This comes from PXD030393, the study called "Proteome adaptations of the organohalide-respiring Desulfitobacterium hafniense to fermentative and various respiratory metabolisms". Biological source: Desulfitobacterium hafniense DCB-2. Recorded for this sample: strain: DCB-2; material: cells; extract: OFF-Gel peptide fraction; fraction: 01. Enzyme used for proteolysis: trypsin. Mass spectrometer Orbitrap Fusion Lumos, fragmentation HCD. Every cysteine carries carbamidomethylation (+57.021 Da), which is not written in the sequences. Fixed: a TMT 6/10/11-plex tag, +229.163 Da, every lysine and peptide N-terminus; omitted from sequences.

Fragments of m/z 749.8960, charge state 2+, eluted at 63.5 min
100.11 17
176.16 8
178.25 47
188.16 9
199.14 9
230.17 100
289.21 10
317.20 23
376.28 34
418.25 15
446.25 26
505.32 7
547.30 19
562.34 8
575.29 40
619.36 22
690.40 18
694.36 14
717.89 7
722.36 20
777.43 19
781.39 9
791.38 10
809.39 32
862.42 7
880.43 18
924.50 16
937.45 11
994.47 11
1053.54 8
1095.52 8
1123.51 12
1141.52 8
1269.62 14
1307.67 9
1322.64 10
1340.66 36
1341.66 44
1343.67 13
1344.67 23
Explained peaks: 230.17 (cleaved tag), 575.29 (b3), 376.28 (y1), 809.39 (b5), 446.25 (b2), 317.20 (b1), 619.36 (y4), 722.36 (b4), 777.43 (y6), 547.30 (a3), 880.43 (b6), 690.40 (y5), 924.50 (y7), 418.25 (a2), 694.36 (a4), 1123.51 (b9), 937.45 (b7), 994.47 (b8), 289.21 (a1), 791.38 (b5-H2O), 781.39 (a5), 1095.52 (a9), 1053.54 (y8), 562.34 (y3), 505.32 (y2), 862.42 (b6-H2O)
Best candidate: SEEFSAGGEK
Estimated confidence: 99%
Mods: only the fixed ones
Formula: C59[13C]8H105N13[15N]2O23
Calculated mass: 1497.7717 Da
Cleavages seen: 9 of 9
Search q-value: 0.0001
Species: Desulfitobacterium hafniense
Neutral mass: 1497.777 Da
Residues whose order the peaks leave open: none